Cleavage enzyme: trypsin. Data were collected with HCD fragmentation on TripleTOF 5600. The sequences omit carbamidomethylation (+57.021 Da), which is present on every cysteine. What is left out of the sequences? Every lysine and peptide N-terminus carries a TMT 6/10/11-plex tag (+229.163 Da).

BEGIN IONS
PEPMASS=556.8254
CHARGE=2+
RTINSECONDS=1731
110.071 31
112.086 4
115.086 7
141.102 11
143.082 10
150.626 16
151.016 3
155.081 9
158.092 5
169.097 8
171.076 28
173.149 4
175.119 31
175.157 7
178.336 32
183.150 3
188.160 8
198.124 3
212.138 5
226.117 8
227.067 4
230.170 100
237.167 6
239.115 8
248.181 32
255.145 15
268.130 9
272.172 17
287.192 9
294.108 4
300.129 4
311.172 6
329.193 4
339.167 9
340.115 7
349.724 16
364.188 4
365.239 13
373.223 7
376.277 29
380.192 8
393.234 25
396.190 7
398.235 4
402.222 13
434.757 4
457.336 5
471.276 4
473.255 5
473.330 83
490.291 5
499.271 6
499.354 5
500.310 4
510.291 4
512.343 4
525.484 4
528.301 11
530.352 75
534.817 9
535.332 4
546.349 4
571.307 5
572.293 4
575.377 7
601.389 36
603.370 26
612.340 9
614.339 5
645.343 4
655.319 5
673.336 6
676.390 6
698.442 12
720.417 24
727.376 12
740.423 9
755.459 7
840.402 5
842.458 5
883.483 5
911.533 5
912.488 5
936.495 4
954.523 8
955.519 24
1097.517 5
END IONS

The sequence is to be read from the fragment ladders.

The precursor, m/z 556.8254 with charge state 2+, has neutral mass 1111.636 Da.

The y ladder begins at 19.018 (water plus a proton) and is read from the C-terminus:
y1 175.119: +156.101 = R
y2 272.172: +97.053 = P
y3 373.223: +101.051 = T
y? 720.417: +347.194 = a stretch that the mass alone does not identify
Going from the last y ion to the whole peptide (MH+): 392.23 = Y with the terminal +229.16

With a proton (1.007) as the starting point, the b ladder from the N-terminus reads:
b1 393.234: +392.227 = Y with the terminal +229.16
b2 490.291: +97.057 = P
b3 603.370: +113.079 = L/I
b4 740.423: +137.053 = H
Interval from the last b ion to the full peptide (MH+ less H2O): 354.21 = a stretch that the mass alone does not identify

Answer: the peptide is YPIHTPR, with calculated mass 1111.634 Da. Note that the steps do not separate L from I.

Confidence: firm, 99%
Assignments: y1 (175.119), y2 (272.172), y3 (373.223), y6 (720.417), b1 (393.234), b2 (490.291), b3 (603.370), b4 (740.423), y1-17 (158.092), y2-17 (255.145), a1 (365.239), a3 (575.377), imm H (110.071), imm R-17 (112.086), cleaved tag (230.170)